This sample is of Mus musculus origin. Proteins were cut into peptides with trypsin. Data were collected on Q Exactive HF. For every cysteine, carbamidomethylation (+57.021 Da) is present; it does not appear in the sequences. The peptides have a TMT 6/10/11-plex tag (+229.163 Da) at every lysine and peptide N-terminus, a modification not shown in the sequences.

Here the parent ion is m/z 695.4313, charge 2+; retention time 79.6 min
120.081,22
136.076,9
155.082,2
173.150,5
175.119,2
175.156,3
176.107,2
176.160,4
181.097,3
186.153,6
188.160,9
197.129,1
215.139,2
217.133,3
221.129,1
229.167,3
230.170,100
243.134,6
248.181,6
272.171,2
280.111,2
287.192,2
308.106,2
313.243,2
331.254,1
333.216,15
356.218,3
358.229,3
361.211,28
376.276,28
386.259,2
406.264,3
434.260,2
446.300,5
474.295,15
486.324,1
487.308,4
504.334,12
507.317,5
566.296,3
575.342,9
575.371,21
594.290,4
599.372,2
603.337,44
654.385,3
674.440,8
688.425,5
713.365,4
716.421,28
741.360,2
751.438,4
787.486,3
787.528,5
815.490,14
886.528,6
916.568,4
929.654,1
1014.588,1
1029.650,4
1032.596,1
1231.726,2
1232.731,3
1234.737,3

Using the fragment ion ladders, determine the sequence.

Precursor: m/z 695.4313; charge: 2+; neutral mass: 1388.848 Da.

The y-ion series, read from the C-terminus, with a start of 19.018 (water plus a proton):
y1 376.276: +357.258 = K(+229.16)
y2 504.334: +128.058 = Q
y3 575.371: +71.037 = A
y4 674.440: +99.069 = V
y5 787.528: +113.088 = L/I
y6 916.568: +129.040 = E
y7 1029.650: +113.082 = L/I
How far from the last y ion to MH+? 360.21 = M with the terminal +229.16

The b series is read from the N-terminus and starts from a proton (1.007):
b1 361.211: +360.204 = M with the terminal +229.16
b2 474.295: +113.084 = L/I
b3 603.337: +129.042 = E
b4 716.421: +113.084 = L/I
b5 815.490: +99.069 = V
b6 886.528: +71.038 = A
b7 1014.588: +128.060 = Q
From the last b ion to the whole peptide (MH+ - H2O): 357.26 = K(+229.16)

Peptide: MLELVAQK | calculated mass: 1388.847 Da. These steps cannot tell L from I.

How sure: 99%
Identified fragments: int. LE-CO = 215.14 | intact tag = 230.17 | int. LE = 243.13 | a1 = 333.22 | int. LEL = 356.22 | b1 = 361.21 | y1 = 376.28 | a2 = 446.30 | b2 = 474.30 | y2-H2O = 486.32 | y2-NH3 = 487.31 | y2 = 504.33 | a3 = 575.34 | y3 = 575.37 | b3 = 603.34 | y4 = 674.44 | a4 = 688.43 | b4 = 716.42 | y5 = 787.53 | b5 = 815.49 | b6 = 886.53 | y6 = 916.57 | b7 = 1014.59 | y7 = 1029.65